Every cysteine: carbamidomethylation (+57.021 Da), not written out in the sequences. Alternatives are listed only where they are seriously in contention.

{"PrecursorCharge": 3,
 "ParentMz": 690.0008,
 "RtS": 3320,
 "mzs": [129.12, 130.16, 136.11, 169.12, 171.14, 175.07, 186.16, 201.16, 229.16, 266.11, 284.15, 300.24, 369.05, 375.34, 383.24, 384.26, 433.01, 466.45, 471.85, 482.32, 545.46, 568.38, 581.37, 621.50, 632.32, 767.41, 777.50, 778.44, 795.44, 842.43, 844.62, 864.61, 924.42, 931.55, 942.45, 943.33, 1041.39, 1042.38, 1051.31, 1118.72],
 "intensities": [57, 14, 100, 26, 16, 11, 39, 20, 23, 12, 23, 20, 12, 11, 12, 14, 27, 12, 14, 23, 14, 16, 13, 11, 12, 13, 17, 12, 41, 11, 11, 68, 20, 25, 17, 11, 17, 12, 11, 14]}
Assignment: TPGAM(+15.99)ASYM(+15.99)VYPAEALVHK (prob. 0.98)
Modifications: oxidation on M5 and oxidation on M9 | Cleavages seen: 9 of 18 | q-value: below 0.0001 | Protein's organism: Mycolicibacterium smegmatis | Neutral mass: 2066.981 Da | Order not shown by the fragments: T1-A6, A13-L16, H18-K19
Annotated peaks: y1-H2O+ (129.12), immonium Y (136.11), a2+ (171.14), y2+ (284.15), y3+ (383.24), y7++ (384.26), y8++ (433.01), b9++ (471.85), b6+ (545.46), b7+ (632.32), y7+ or a8+ (767.41), b8-H2O+ (777.50), b8+ (795.44), y8+ (864.61), b9-H2O+ (924.42), b9+ (942.45), b9+ iso1 (943.33), b10+ (1041.39), b10+ iso1 (1042.38)

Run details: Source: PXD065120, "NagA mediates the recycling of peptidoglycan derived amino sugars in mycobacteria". The origin of the sample is Mycolicibacterium smegmatis. The sample: material: whole cells; medium: Middlebrook 7H9; time: mid-exponential phase (OD600 0.8); genotype: wild type. The protease here was trypsin. Which instrument? Orbitrap Fusion. Fragments were measured at unit resolution, so match them within 0.5 m/z.